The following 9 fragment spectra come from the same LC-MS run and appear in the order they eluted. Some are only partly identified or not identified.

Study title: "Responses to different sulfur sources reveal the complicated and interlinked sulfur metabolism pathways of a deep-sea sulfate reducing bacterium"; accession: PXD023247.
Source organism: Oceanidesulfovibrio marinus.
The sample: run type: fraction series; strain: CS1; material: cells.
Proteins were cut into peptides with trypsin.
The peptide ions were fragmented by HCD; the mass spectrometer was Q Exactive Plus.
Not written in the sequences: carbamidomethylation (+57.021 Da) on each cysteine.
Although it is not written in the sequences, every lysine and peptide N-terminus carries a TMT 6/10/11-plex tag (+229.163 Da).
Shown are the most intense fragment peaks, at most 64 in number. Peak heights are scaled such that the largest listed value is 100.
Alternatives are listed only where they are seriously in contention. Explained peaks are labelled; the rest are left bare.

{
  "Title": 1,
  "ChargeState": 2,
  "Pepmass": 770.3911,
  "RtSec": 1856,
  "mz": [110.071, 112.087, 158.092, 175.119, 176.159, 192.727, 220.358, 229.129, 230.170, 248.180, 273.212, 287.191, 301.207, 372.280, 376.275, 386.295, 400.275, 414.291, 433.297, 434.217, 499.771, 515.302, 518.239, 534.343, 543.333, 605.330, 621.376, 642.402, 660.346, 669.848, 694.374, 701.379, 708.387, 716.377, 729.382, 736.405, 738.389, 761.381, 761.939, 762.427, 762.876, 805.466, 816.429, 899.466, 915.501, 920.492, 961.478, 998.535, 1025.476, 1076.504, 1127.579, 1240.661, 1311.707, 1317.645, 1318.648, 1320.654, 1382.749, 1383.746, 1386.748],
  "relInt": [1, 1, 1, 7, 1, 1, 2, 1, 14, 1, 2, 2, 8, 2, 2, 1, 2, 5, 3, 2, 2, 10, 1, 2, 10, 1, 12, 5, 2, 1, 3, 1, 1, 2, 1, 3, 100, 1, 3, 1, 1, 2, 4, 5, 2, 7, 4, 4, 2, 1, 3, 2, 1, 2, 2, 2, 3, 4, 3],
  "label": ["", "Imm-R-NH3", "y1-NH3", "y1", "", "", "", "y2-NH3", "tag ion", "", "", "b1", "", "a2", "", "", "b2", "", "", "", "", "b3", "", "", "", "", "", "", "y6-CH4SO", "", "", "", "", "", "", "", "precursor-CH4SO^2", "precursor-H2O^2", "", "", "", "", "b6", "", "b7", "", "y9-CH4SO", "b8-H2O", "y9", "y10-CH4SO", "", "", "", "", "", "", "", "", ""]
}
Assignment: GIDTAEVTM[+15.9949]MAR - low, 45% / GIDTAEVTMM[+15.9949]AR - very low, 30%
Same sequence; the site is what is uncertain.

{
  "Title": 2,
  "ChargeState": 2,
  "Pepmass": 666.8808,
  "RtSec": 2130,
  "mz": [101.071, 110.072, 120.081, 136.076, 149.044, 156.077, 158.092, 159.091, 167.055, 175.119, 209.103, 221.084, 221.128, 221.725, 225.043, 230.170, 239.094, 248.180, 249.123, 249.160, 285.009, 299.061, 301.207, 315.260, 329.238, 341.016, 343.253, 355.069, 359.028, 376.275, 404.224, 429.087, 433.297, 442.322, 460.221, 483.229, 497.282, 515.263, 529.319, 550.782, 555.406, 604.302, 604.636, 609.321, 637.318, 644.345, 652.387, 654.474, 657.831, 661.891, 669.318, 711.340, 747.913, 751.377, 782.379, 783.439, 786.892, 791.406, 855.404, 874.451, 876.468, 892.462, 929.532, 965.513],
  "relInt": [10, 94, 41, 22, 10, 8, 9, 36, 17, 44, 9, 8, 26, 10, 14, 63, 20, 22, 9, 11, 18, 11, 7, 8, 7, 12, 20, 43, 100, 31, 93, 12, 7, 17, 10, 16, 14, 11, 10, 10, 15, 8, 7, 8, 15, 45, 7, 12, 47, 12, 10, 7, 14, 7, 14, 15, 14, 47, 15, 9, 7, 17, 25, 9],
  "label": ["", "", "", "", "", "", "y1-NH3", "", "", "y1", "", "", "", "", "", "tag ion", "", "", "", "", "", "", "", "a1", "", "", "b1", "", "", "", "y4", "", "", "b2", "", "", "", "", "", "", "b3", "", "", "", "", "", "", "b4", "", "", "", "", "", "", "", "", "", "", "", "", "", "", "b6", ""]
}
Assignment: LVLVCN[+0.9840]TGAR - high, 99%
Precursor error: +2.7 ppm | Residues the ladder does not order: C5-N6, T7-A9

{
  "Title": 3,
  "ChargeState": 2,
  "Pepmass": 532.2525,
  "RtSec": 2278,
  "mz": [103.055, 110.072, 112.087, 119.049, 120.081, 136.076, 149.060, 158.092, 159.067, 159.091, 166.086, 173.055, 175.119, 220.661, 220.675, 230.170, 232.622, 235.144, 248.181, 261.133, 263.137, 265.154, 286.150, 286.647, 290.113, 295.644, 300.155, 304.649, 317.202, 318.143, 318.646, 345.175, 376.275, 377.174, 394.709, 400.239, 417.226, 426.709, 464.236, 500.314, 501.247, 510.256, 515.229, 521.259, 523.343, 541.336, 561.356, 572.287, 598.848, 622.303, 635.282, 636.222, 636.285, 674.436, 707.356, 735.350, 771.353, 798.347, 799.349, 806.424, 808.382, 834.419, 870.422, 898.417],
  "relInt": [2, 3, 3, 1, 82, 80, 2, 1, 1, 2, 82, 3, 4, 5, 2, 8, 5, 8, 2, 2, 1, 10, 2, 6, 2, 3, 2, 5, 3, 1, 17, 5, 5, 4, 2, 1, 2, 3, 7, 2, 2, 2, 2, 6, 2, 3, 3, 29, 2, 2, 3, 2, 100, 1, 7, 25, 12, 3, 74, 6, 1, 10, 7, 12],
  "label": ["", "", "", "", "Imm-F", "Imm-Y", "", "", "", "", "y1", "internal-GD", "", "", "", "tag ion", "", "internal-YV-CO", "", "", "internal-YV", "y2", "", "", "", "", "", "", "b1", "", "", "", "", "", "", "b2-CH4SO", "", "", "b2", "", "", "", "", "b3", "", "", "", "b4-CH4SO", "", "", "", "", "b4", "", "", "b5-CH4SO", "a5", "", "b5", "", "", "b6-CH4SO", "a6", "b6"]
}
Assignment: SM[+15.9949]GDYVF - high, 99%
Precursor error: +0.9 ppm | Protein's organism: Oceanidesulfovibrio marinus | Residues the ladder does not order: none

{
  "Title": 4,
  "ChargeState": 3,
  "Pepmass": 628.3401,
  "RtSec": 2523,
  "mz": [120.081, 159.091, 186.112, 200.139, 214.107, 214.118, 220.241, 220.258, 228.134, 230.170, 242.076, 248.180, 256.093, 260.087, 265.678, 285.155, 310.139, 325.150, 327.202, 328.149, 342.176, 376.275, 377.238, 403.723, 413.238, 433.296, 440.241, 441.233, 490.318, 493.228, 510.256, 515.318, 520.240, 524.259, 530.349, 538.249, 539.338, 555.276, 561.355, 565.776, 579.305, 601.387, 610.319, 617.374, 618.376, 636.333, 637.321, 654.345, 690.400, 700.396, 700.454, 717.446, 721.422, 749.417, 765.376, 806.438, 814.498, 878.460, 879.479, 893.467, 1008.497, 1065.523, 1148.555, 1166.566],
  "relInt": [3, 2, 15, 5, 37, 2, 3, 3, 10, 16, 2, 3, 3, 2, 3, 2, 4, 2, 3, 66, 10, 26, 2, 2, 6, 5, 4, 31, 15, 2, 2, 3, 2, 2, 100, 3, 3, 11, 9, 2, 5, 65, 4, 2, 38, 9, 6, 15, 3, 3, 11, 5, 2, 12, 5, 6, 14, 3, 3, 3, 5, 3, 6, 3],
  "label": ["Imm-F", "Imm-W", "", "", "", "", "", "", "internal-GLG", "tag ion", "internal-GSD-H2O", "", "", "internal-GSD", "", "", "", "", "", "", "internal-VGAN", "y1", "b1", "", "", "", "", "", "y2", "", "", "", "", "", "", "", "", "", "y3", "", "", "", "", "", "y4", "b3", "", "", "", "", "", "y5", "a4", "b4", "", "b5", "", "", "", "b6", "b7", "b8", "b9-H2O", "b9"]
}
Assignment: FW[+15.9949]GLGSDGTVGANK - medium, 75%

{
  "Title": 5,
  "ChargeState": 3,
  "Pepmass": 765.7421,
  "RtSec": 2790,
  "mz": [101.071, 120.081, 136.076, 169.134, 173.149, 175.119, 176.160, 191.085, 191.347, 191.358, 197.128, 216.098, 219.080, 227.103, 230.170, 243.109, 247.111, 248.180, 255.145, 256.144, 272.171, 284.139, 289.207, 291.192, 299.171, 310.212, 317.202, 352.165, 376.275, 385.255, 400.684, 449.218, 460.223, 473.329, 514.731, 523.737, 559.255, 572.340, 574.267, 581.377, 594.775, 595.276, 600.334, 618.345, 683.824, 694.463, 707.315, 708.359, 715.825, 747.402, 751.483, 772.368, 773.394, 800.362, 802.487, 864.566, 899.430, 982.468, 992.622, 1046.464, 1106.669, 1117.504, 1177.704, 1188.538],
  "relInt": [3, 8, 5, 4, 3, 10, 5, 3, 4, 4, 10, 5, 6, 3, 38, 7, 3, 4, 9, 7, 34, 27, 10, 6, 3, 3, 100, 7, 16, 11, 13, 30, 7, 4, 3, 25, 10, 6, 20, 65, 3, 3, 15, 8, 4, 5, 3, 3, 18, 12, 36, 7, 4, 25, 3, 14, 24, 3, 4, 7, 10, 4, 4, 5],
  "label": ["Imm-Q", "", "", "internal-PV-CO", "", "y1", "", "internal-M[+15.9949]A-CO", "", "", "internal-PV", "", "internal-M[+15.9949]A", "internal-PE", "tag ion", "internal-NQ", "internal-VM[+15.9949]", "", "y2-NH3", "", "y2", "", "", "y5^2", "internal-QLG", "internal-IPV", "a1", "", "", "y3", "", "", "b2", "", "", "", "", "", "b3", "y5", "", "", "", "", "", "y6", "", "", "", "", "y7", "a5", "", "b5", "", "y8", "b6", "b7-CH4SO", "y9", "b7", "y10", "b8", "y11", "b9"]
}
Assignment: DDNPEVM[+15.9949]AANQLGIPVIPR picked at isotope +1 - high, 99%
Protein's organism: Oceanidesulfovibrio marinus | Residues the ladder does not order: D1-D2, P4-E5, P15-V16

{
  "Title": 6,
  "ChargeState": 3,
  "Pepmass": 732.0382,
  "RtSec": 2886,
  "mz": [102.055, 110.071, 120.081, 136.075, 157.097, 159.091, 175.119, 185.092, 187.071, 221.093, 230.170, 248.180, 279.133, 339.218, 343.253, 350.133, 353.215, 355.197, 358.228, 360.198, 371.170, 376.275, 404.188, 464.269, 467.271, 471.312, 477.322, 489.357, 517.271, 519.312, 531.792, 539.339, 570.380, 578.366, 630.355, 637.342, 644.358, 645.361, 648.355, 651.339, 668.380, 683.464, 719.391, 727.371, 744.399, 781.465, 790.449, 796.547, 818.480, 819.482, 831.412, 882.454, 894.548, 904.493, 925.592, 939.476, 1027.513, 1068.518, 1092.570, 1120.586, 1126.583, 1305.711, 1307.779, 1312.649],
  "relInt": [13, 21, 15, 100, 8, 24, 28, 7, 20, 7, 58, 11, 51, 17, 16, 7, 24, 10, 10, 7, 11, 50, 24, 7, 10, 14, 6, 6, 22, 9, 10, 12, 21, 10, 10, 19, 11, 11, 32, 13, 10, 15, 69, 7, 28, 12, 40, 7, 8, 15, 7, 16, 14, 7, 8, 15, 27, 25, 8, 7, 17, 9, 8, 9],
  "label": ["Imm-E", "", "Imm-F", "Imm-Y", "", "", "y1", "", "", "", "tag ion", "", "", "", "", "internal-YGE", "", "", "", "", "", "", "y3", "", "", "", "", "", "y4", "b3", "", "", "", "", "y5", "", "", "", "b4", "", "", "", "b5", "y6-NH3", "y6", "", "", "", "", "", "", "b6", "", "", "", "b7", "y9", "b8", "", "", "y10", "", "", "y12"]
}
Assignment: AAFEAYGEVN[-17.0265]SVNLINDR - medium, 70%

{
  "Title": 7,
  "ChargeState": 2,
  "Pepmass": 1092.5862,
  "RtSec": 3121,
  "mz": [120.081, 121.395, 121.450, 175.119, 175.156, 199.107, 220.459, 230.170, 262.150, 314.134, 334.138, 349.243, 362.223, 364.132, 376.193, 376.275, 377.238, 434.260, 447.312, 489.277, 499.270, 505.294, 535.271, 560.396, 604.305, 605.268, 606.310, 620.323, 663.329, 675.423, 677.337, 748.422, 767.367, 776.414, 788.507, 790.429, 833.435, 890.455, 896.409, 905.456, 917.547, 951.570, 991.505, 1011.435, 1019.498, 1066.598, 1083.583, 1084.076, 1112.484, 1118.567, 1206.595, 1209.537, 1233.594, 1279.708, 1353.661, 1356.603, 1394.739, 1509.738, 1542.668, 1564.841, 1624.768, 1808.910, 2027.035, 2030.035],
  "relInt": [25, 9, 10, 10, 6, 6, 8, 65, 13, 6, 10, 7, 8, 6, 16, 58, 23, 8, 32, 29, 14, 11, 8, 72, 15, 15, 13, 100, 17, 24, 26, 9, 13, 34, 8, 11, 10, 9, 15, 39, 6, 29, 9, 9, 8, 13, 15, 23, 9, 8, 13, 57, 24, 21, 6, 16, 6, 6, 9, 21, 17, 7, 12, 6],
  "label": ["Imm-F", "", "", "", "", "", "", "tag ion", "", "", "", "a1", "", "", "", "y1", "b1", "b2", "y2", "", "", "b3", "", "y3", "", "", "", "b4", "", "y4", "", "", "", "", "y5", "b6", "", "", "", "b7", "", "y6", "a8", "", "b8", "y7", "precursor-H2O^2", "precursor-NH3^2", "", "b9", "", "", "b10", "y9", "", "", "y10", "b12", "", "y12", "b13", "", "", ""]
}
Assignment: FGADGLDNVDYIN[+0.9840]LAK - high, 99%
Precursor error: +2.9 ppm | Residues the ladder does not order: G5-L6

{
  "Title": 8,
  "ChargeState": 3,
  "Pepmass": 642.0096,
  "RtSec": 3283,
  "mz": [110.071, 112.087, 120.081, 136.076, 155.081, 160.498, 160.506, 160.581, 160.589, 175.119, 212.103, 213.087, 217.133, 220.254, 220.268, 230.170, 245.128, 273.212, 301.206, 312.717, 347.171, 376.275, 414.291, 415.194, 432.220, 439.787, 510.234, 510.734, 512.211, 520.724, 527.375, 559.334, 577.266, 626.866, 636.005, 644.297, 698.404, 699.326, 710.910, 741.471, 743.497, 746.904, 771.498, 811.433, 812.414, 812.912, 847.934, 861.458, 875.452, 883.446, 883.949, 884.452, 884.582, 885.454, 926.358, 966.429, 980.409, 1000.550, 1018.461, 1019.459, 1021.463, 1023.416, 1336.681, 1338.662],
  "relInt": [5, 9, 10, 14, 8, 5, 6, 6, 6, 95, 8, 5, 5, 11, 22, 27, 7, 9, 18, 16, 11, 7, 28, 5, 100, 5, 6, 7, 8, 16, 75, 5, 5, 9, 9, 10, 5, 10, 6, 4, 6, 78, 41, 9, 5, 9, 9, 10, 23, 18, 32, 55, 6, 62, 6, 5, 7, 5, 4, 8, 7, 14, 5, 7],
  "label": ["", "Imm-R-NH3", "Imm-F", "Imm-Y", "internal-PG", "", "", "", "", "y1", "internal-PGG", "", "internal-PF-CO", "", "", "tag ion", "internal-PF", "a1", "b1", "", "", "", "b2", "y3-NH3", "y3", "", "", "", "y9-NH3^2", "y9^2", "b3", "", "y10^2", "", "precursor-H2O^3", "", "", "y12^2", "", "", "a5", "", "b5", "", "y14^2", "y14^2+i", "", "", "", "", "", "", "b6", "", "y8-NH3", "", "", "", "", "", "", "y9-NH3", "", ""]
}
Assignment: ALIPFLPGGYPDQER and a sodium ion in place of a proton (+21.982 Da), position not fixed by the fragments - fairly high, 90%
Protein's organism: Oceanidesulfovibrio marinus

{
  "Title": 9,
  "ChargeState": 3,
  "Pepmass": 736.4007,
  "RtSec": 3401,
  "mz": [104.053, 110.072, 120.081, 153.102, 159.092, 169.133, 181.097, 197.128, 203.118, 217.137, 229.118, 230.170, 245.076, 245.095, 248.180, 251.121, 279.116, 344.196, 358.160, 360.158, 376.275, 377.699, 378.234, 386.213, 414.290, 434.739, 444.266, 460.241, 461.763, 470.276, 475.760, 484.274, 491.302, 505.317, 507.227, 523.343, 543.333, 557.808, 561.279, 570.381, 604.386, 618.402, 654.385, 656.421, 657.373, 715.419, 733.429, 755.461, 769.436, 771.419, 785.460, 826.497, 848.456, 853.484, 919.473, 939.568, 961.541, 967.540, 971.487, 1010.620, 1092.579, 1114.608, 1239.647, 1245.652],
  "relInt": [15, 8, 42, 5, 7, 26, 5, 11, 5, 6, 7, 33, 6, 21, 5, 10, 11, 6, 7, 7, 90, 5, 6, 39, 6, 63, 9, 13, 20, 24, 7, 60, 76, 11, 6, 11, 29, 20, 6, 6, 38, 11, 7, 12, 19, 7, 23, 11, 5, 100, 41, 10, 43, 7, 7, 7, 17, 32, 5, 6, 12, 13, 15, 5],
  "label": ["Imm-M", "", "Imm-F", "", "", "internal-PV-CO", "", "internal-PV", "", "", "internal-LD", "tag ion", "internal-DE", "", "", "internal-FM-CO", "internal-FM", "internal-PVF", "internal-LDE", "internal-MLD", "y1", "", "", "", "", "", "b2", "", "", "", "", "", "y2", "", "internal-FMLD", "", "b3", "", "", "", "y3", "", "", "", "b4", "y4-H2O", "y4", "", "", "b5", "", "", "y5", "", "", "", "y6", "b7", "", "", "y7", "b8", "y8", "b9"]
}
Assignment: VDVNNPVFMLDEIDK picked at isotope +1 - high, 99%
Residues the ladder does not order: V1-D2, P6-V7